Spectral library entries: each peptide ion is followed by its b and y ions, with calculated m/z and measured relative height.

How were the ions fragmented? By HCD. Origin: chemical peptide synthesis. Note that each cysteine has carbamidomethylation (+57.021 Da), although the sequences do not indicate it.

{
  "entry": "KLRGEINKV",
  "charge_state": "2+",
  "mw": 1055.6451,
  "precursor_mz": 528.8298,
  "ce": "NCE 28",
  "masses": [246.181, 360.224, 398.287, 406.243, 470.290, 473.308, 584.352, 697.436, 811.478, 928.557],
  "heights": [15, 4, 2, 9, 100, 3, 8, 13, 43, 4],
  "assignment": ["y2", "y3", "b3", "b7++", "b8++", "y4", "b5", "b6", "b7", "y8"]
}